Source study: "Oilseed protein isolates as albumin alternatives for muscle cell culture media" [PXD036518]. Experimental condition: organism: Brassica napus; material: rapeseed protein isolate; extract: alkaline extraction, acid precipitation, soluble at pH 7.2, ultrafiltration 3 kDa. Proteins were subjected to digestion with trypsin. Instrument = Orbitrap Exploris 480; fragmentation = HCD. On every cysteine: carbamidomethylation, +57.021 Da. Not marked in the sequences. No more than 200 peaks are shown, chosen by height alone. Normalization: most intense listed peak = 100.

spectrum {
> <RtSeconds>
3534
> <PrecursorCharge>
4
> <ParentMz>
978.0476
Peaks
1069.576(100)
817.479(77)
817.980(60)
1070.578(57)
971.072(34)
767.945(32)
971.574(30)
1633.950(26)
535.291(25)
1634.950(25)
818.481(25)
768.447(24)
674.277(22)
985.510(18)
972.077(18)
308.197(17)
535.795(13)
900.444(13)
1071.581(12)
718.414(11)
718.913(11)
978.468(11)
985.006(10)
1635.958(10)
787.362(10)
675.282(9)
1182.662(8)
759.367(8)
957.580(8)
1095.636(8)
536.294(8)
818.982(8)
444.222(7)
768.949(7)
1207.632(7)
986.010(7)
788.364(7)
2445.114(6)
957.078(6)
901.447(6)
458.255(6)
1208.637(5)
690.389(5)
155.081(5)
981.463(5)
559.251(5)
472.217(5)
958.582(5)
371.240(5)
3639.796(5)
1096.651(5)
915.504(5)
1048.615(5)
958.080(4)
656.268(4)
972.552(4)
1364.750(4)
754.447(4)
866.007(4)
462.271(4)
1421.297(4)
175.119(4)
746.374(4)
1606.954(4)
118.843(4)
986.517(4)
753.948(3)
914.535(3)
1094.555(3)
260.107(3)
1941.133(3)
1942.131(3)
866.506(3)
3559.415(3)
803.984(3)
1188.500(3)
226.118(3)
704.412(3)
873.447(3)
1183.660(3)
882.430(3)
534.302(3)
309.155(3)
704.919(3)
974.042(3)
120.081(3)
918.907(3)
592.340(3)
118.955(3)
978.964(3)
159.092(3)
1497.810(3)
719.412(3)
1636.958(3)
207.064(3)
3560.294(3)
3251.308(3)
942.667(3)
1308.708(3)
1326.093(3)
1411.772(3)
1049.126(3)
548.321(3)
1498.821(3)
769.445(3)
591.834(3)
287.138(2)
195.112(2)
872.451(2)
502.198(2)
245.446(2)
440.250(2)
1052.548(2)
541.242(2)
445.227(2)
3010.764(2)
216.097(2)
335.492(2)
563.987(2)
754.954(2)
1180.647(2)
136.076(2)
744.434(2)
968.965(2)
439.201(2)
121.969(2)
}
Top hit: RPVPLGPQIHPSGVVVPPIPGPGYSDLIPGPGAGVYPVR
Match probability: 90%
Other candidates: none in contention
Formula: C183H286N48O47
Monoisotopic mass: 3908.1465 Da
Matched intensity: 73%
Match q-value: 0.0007
Precursor neutral mass: 3908.161 Da
Order taken from the database: R1-H10, P11-V14, P20-Y24, S25-L27, P29-G30, P31-A33, G34-V35, P37-V38
Ions assigned:
y(11) 1069.58
b(16)(2+) 817.48
b(16)(2+) M+1 817.98
y(11) M+1 1070.58
b(19)(2+) 971.07
b(15)(2+) 767.95
b(19)(2+) M+1 971.57
b(16) 1633.95
y(11)(2+) 535.29
b(16) M+1 1634.95
b(16)(2+) M+2 818.48
b(15)(2+) M+1 768.45
y(20)(2+) M+1 985.51
b(19)(2+) M+2 972.08
int(PPI) 308.20
y(11)(2+) M+1 535.80
y(11) M+2 1071.58
b(14)(2+) 718.41
b(14)(2+) M+1 718.91
y(20)(2+) 985.01
b(16) M+2 1635.96
y(12) 1182.66
b(10) 1095.64
y(11)(2+) M+2 536.29
b(16)(2+) M+3 818.98
b(15)(2+) M+2 768.95
y(20)(2+) M+2 986.01
y(9)(2+) 458.26
y(6) 690.39
int(GP) 155.08
int(PGPGYS) 559.25
int(PGPGY) 472.22
y(3) 371.24
y(9) 915.50
b(17)(2+) 866.01
int(PPIPG) 462.27
y(1) 175.12
y(20)(2+) M+3 986.52
b(18)(2+) 914.54
b(19) 1941.13
b(19) M+1 1942.13
b(17)(2+) M+1 866.51
int(PQ) 226.12
y(12) M+1 1183.66
y(4) 534.30
int(PGPG) 309.16
y(12)(2+) M+1 592.34
y(15) 1497.81
b(14)(2+) M+2 719.41
b(16) M+3 1636.96
b(10)(2+) 548.32
y(15) M+1 1498.82
b(15)(2+) M+3 769.45
y(12)(2+) 591.83
int(PP) 195.11
int(PSGVV) 440.25
y(11)-NH3 1052.55
imm(Y) 136.08